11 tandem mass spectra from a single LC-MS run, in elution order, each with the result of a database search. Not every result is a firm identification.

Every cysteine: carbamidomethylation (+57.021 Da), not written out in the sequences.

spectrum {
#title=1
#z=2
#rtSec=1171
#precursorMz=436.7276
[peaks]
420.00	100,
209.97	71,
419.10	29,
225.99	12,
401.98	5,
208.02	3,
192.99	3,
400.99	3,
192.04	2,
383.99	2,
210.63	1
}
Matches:
1) DSGGAPQLK (0.60)
2) something unlisted (0.40)

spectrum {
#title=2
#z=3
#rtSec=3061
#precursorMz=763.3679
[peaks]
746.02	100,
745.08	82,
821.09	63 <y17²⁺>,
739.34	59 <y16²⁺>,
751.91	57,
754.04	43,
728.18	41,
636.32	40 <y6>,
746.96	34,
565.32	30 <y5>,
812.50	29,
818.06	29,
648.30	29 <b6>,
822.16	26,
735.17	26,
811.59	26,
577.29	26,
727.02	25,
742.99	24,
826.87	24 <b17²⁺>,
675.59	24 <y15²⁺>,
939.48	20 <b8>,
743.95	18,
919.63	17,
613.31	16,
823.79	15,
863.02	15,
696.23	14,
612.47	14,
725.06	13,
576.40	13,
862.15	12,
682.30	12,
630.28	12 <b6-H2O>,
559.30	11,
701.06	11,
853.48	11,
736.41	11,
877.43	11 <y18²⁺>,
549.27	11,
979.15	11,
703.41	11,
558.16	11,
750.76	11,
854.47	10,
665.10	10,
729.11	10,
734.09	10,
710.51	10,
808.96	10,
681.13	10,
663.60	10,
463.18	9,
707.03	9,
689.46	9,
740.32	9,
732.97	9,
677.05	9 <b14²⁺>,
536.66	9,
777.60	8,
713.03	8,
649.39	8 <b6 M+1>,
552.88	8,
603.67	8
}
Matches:
1) GFQTTLYQGNGGGANSVAPGYTK (0.90)
Order not shown by the fragments: G1-T5, G9-A14, N15-V17, P19-K23

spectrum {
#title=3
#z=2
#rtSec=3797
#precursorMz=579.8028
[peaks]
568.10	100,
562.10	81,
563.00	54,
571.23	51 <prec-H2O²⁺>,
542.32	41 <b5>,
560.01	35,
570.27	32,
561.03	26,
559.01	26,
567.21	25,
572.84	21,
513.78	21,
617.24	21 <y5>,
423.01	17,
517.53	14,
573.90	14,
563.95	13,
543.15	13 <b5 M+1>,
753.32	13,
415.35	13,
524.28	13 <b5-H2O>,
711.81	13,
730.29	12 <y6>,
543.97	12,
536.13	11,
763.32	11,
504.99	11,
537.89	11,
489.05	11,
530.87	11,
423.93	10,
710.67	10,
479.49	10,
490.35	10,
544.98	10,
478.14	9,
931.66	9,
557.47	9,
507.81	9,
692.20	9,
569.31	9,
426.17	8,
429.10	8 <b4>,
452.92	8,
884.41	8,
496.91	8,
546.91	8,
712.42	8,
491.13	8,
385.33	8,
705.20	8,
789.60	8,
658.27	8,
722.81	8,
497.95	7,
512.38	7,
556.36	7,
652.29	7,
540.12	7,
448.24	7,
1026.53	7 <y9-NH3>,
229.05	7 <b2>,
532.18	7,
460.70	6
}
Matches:
1) DLEAIEAEIR (0.90)
Order not shown by the fragments: D1-L2, E3-A4, E6-R10

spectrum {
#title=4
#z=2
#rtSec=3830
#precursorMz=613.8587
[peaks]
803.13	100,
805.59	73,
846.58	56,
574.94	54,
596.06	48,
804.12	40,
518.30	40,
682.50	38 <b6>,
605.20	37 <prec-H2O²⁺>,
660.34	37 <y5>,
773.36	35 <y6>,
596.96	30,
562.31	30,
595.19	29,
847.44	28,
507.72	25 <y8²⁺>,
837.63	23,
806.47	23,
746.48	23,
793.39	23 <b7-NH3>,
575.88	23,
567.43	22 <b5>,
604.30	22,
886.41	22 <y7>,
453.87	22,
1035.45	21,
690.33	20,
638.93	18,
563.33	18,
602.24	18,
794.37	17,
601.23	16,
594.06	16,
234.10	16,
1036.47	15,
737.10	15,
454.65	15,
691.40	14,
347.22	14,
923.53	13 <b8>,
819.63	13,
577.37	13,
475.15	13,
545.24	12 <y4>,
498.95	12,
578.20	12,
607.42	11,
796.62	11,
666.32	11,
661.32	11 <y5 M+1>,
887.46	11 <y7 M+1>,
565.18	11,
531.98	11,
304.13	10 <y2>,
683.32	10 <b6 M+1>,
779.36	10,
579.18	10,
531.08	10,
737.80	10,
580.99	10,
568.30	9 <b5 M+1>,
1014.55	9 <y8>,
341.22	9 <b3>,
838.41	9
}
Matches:
1) VLQILDQLER (0.99)
Order not shown by the fragments: V1-L2, Q7-L8, E9-R10

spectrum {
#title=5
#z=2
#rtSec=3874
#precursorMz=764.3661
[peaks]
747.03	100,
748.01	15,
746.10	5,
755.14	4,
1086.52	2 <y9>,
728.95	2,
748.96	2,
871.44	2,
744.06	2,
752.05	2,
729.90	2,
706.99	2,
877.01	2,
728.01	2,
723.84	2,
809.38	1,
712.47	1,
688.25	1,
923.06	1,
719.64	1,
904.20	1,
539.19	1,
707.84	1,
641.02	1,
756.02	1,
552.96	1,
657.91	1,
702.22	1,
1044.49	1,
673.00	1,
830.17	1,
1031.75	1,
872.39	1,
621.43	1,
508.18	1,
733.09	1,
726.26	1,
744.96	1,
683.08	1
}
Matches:
1) EALQYNGMIDAFR (0.90)
Order not shown by the fragments: E1-Q4, Y5-R13

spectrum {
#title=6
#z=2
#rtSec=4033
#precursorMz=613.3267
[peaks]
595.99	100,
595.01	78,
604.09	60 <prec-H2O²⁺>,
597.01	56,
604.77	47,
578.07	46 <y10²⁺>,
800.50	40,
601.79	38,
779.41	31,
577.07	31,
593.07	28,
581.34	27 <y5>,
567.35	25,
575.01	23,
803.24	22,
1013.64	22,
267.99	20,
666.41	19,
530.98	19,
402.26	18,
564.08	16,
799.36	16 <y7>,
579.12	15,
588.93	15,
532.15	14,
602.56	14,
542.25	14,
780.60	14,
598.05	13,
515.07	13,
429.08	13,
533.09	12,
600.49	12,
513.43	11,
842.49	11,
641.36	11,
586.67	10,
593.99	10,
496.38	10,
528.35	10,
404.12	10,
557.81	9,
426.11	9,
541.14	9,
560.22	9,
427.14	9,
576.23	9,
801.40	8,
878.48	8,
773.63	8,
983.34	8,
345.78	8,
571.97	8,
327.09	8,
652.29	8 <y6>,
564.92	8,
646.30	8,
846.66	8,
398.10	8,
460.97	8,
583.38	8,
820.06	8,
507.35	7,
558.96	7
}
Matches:
1) AIELFAFDTAK (0.90)
Order not shown by the fragments: I2-L4, F7-K11

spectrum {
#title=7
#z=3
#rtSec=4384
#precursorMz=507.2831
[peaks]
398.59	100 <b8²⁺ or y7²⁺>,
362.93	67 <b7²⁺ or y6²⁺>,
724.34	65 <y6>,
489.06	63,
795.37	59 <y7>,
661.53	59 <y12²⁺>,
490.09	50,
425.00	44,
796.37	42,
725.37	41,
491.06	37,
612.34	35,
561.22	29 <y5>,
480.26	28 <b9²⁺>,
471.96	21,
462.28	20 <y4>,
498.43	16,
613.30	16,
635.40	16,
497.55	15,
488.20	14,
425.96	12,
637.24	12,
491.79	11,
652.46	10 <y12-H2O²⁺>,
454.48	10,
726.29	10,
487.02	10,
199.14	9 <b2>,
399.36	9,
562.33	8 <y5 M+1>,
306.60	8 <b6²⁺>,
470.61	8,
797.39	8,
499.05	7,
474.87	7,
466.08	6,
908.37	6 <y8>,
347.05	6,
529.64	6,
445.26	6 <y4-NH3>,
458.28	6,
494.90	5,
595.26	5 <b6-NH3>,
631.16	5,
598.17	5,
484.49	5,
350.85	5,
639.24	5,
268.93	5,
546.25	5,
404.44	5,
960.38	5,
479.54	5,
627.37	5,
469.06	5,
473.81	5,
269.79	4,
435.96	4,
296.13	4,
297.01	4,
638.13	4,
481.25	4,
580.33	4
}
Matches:
1) VVVDQAIAYVDSLK (0.50)
2) VVVDQALAYVDSLK (0.50)
The I/L forms fit the peaks equally well.

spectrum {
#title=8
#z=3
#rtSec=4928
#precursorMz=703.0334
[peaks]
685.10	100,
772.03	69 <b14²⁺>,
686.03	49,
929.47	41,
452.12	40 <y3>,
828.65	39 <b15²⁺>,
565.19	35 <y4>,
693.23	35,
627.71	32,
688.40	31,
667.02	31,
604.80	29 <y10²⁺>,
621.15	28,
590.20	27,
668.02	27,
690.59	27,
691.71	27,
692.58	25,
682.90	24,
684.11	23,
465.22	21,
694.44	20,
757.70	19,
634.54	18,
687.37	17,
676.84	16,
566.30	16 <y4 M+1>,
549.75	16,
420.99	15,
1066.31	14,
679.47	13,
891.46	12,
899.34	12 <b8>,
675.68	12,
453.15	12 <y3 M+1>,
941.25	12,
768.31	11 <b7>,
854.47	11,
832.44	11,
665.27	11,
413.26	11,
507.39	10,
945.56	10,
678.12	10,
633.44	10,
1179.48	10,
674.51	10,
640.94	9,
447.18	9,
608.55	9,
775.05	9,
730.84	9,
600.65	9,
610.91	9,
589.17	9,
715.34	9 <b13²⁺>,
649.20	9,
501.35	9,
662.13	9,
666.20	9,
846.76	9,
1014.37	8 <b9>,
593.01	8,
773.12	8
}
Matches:
1) LQDGIQLMDISSQILYNR (0.90)
Order not shown by the fragments: L1-L7, I10-Q13, Y16-R18

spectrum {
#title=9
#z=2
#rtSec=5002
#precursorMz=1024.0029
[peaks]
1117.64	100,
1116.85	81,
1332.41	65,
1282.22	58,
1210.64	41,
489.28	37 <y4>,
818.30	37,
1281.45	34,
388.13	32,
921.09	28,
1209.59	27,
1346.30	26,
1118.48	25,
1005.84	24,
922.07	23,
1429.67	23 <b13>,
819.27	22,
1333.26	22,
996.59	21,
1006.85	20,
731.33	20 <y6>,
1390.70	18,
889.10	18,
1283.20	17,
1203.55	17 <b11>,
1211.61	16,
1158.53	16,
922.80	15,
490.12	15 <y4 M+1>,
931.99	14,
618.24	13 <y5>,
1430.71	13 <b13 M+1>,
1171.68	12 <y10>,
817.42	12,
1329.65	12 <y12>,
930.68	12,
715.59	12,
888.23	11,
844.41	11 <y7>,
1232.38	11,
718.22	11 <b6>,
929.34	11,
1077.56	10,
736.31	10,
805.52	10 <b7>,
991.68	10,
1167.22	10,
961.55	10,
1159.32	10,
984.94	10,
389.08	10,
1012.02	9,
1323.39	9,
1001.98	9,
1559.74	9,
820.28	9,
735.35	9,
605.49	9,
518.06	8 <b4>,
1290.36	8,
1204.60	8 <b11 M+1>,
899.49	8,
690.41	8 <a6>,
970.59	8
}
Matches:
1) (ac)-AEQFAESANNVIIEEVNK (0.90)
Order not shown by the fragments: A1-F4, A5-E6, N9-V11, E15-K18

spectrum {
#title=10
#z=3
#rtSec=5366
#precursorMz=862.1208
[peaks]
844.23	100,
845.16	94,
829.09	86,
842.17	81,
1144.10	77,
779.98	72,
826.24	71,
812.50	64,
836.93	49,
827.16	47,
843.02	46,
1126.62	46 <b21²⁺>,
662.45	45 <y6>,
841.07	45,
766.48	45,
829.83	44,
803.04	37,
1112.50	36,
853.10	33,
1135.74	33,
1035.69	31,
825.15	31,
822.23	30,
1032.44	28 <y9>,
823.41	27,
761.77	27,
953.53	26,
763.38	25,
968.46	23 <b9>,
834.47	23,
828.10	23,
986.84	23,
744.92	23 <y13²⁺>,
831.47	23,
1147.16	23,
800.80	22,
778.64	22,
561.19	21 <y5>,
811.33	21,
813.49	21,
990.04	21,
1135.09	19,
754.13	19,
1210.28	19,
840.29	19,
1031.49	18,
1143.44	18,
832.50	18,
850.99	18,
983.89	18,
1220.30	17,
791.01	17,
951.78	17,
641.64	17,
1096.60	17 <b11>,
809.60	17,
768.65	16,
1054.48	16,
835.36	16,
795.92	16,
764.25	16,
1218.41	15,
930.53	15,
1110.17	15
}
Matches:
1) NAITVLQDLGALTQNEQLTDLGEK (0.90)
Order not shown by the fragments: N1-L9, G10-A11, L12-N15, E16-L18, D20-L21, G22-K24

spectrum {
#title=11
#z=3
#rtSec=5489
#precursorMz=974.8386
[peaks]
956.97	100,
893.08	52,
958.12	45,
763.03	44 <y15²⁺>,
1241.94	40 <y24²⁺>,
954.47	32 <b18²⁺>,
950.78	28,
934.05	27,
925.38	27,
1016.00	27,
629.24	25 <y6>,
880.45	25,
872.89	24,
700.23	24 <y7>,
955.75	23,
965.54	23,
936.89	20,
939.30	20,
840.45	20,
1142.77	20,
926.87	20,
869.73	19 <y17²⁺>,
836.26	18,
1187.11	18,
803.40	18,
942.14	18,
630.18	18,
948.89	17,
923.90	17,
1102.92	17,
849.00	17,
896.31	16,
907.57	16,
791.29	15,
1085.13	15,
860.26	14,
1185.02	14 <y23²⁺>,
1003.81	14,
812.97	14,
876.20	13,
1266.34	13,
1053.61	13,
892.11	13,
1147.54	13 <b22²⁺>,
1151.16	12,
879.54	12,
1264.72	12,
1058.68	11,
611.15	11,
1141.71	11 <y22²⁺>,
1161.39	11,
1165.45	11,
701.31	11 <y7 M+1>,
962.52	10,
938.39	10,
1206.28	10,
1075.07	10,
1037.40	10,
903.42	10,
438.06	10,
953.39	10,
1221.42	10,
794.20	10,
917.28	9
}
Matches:
1) DIIVISGGPWFNVPQGNLDSLAPAAQDK (0.90)
Order not shown by the fragments: D1-V4, G7-F11, N12-V13, P14-L18, D19-L21, P23-K28

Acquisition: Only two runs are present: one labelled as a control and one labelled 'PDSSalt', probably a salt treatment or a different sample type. Proteolytic enzyme: trypsin. Spectra were acquired by CID fragmentation. Fragment masses are of low resolution, good to about 0.5 m/z.